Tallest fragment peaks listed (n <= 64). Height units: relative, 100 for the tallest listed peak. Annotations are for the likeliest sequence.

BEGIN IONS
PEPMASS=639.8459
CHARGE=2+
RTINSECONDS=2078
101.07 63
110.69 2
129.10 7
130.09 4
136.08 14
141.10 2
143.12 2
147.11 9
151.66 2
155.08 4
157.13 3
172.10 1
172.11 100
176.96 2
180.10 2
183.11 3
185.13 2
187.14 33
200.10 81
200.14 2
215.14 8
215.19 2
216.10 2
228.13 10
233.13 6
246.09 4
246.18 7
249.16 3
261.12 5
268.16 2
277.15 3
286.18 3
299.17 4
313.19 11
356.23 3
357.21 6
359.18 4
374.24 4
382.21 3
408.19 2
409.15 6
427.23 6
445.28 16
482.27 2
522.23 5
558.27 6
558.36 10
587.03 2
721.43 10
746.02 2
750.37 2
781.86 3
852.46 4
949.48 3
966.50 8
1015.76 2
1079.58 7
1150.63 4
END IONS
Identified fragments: {"147.11": "y1", "246.18": "y2", "374.24": "y3", "445.28": "y4", "558.36": "y5", "721.43": "y6", "852.46": "y7", "966.50": "y8", "1079.58": "y9", "1150.63": "y10", "200.10": "b2", "313.19": "b3", "427.23": "b4", "558.27": "b5", "129.10": "y1-H2O", "130.09": "y1-NH3", "356.23": "y3-H2O", "357.21": "y3-NH3", "949.48": "y8-NH3", "101.07": "a1", "172.11": "a2", "157.13": "internal AL-CO", "185.13": "internal AL", "200.14": "internal LN-CO", "228.13": "internal LN", "246.09": "internal NM", "249.16": "internal YI-CO", "277.15": "internal YI", "299.17": "internal ALN", "359.18": "internal LNM", "408.19": "internal MYI", "409.15": "internal NMY", "522.23": "internal LNMY", "136.08": "Imm-Y"}
Top hit: [+57.0215]-AALNMYIAQVK [90%]
Modified residues: carbamidomethylation on the N-terminus | Precursor neutral mass: 1277.677 Da | Residues the ladder does not order: none

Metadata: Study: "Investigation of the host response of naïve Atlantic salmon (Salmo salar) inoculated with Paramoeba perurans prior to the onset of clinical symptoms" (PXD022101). The sample under study is from Salmo salar. Enzyme used for proteolysis: trypsin. Fragment spectra were generated by HCD and measured on Q Exactive.